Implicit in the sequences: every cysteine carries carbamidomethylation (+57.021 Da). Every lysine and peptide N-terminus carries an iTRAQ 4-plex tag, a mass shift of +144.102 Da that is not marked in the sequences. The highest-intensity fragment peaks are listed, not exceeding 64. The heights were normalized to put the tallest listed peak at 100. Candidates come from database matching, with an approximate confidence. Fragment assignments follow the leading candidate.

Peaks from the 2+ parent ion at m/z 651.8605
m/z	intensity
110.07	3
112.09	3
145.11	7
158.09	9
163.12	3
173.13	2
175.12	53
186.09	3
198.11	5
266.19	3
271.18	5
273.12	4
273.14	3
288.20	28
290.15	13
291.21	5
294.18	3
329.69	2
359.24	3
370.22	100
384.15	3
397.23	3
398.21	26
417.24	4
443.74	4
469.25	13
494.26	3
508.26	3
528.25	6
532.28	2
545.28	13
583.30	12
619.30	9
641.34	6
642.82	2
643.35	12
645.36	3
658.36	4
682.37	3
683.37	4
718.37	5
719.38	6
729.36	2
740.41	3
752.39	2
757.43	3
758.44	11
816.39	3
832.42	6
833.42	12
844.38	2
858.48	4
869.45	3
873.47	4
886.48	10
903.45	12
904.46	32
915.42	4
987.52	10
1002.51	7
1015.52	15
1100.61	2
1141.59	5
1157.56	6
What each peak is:
112.09,Imm-R-NH3
145.11,tag ion
158.09,y1-NH3
175.12,y1
271.18,y2-NH3
288.20,y2
329.69,b4++
417.24,y3
443.74,b6++
508.26,b7++
528.25,b3-NH3
545.28,b3
641.34,b4-NH3
643.35,prec-NH3++
645.36,y5
658.36,b4
740.41,b5-NH3
757.43,b5
758.44,y6
858.48,a6
869.45,b6-NH3
873.47,y7
886.48,b6
987.52,a7
1002.51,y8
1015.52,b7
Proposed sequence: REDLVEEIR
Confidence: 0.99
Modifications: only the fixed ones
Molecular formula: C52[13C]3H95N16[15N]O19
Calculated mass: 1301.7061 Da
Precursor mass error: +0.3 ppm
Matched intensity: 41%
Measured neutral mass: 1301.706 Da

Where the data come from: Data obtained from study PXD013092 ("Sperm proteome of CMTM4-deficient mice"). The sample is from Mus musculus. Sample details: material: sperm; itraq mix: Cmtm4 knockout and wild type. For digestion, trypsin was used. Instrument for these spectra: Q Exactive.